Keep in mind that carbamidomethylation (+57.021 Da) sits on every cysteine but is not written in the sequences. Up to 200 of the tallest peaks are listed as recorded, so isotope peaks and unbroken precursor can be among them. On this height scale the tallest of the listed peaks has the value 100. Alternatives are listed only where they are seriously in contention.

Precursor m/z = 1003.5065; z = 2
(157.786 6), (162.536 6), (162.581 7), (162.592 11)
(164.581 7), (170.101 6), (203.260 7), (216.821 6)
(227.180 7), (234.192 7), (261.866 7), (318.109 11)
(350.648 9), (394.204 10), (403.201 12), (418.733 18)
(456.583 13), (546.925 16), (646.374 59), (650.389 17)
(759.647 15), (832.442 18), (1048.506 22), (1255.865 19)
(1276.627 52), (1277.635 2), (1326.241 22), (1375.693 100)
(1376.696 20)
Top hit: MEGLTVVDLTDGEPTISTK
Match confidence: 90%
Mods: none
Chemical formula: C85H144N20O33S
Matched intensity: 56%
Bond coverage: 6 of 18
Source protein: Flocculation protein FLO11-like isoform X1 (LOC113044462, A0A6P6JKL8)
Location: 267-285
Assignments:
ion	m/z
y13	1375.69
y6	646.37
y12	1276.63
y10	1048.51
y13 isotope	1376.70
y8	832.44
b3	318.11
y12 isotope	1277.64

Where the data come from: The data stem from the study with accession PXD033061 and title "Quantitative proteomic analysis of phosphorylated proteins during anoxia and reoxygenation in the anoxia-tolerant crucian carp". The sample was obtained from Carassius carassius. The sample: material: brain; extract: phosphopeptides (TiO2 enrichment). Peptides were produced with trypsin as the protease. The measurements were made on Q Exactive.